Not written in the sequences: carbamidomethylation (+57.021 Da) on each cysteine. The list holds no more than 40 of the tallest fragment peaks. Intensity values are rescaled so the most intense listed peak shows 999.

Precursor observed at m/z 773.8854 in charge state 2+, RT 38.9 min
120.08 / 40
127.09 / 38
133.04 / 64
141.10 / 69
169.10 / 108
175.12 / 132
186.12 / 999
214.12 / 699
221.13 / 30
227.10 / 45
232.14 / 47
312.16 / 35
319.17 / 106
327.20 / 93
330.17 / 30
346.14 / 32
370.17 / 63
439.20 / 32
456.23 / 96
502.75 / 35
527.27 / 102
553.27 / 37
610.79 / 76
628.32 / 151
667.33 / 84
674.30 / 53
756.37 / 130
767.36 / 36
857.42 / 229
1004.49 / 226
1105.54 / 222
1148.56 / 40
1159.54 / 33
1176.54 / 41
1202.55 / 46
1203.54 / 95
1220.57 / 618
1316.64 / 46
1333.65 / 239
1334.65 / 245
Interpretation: NVIN(deam)TFTQTAHSGR (prob. 0.99)
PTMs: deamidation on N4
Elemental formula: C65H103N21O23
Calculated mass: 1545.7536 Da
Matched intensity: 87%
Observed mass: 1545.756 Da
Labelled peaks: a2 186.12 | b2 214.12 | y11 1220.57 | y12 iso1 1334.65 | y12 1333.65 | y8 857.42 | y9 1004.49 | y10 1105.54 | y6 628.32 | y1 175.12 | y7 756.37 | y3 319.17 | y5 527.27 | y4 456.23 | y11-17 1203.54 | b3 327.20 | y12(2+) 667.33 | y11(2+) 610.79 | y2 232.14 | y11-18 1202.55 | imm(F) 120.08 | y10(2+) 553.27 | y9(2+) 502.75 | internal-IN(deam)T-18 312.16 | y4-17 439.20 | internal-IN(deam)T 330.17

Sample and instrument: The analysed material came from Homo sapiens. Experimental condition: clinical group: histologically normal; time: adult; material: adrenal gland; extract: SDS-PAGE gel protein fractionation; method: gel fractionation, LTQ Orbitrap Elite; fraction: 14. Proteolytic enzyme: trypsin. Ions fragmented via HCD.